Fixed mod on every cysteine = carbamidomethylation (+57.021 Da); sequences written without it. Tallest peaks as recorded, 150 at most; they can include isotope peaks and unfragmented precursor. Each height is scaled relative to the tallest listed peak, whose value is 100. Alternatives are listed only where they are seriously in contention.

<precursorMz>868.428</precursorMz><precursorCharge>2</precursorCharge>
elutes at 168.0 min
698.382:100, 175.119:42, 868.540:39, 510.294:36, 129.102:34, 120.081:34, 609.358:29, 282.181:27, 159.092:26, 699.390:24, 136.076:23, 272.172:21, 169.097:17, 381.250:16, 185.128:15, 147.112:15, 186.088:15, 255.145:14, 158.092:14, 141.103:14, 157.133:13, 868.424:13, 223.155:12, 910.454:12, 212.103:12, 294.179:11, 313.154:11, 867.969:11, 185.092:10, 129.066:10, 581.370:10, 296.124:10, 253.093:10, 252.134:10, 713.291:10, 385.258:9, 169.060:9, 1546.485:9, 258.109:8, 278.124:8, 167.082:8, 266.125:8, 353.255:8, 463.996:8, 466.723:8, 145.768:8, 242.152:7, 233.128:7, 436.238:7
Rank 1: GQQFDHLPDPSELPR (0.99)
Modifications: none
Chemical formula: C76H114N22O25
Cleavages seen: 7 of 14
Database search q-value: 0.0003
Protein match: Calcium-transporting ATPase (CHLRE_12g505350v5, A0A2K3D2Z5)
Residues: 398-412
Organism: Chlamydomonas reinhardtii
Measured neutral mass: 1734.841 Da
Order taken from the database: G1-Q2, Q3-H6, P8-D9, P10-E12
Matched peaks: 120.08 (imm F), 158.09 (a2), 169.06 (b2-NH3), 175.12 (y1), 186.09 (b2), 255.15 (y2-NH3), 272.17 (y2), 385.26 (y3), 698.38 (y6), 699.39 (y6 M+1), 713.29 (b6), 868.42 (parent 2+), 910.45 (y8)

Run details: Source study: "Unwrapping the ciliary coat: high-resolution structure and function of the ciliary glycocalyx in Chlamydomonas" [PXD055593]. The biological source of the sample is Chlamydomonas reinhardtii. Sample conditions: strain: M32; genotype: wild type; material: isolated cilia. The peptides come from proteins digested with trypsin. Spectra were acquired by HCD fragmentation; the instrument was Q Exactive HF.